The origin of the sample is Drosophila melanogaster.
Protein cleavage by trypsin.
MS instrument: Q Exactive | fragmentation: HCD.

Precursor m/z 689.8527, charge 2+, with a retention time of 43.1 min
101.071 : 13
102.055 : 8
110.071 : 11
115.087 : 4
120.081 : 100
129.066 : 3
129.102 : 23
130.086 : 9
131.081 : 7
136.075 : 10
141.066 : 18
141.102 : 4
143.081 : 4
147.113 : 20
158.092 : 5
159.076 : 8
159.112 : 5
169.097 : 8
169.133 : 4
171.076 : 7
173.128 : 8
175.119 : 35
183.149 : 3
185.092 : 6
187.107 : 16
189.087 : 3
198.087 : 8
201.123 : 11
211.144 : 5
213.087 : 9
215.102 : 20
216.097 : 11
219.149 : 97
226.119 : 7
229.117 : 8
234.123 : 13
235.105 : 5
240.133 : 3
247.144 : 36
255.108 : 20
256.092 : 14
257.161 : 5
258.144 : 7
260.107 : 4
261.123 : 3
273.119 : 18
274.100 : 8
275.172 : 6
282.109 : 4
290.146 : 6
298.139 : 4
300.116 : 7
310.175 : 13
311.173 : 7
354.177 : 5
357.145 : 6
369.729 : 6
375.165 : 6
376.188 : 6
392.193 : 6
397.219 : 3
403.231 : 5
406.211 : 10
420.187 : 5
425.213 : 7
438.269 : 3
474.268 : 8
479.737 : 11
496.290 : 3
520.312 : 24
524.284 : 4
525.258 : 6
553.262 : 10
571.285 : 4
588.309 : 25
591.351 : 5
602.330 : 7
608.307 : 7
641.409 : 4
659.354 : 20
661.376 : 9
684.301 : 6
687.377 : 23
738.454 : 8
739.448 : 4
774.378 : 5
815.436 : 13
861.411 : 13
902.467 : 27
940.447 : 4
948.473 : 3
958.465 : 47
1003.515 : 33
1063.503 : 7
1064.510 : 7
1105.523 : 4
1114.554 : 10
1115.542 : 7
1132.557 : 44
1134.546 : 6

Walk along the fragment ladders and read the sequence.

The precursor at m/z 689.8527, charge 2+, has a neutral mass of 1377.691 Da.

Series: y; read from: C-terminus; start: water plus a proton (19.018):
y1 175.119: +156.101 = R
y2 290.146: +115.027 = D
y3 403.231: +113.085 = L/I
y4 474.268: +71.037 = A
y5 588.309: +114.041 = N
y6 687.377: +99.068 = V
y7 815.436: +128.059 = Q
y8 902.467: +87.031 = S
y9 1003.515: +101.048 = T
y10 1132.557: +129.042 = E
What remains between the final y ion and the whole peptide (MH+)? 246.14 = a gap that may be F + V (this step gives no order)

b-ion ladder, read starting at the N-terminus, from a single proton (1.007):
b2 247.144: +246.137 = a gap that may be F + V (this step gives no order)
b3 376.188: +129.044 = E

Partial sequence: {246.137}ETSQVNALDR. Each L may be isoleucine.

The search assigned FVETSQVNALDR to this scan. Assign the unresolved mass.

FV weighs 246.137, for the gap of 246.137.
Its calculated mass is 1377.689 Da, and the precursor gives 1377.691.

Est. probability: 99%
Fragment ions: 175.12: y1 +R; 290.15: y2 +D; 403.23: y3 +L; 474.27: y4 +A; 588.31: y5 +N; 687.38: y6 +V; 815.44: y7 +Q; 902.47: y8 +S; 1003.52: y9 +T; 1132.56: y10 +E; 247.14: b2 +FV; 376.19: b3 +E; 158.09: y1-NH3; 273.12: y2-NH3; 571.29: y5-NH3; 1114.55: y10-H2O; 958.47: b9-H2O; 219.15: a2; 171.08: internal TS-H2O; 189.09: internal TS; 198.09: internal SQ-H2O; 201.12: internal VE-CO; 216.10: internal SQ; 229.12: internal VE; 101.07: imm. Q; 102.06: imm. E; 120.08: imm. F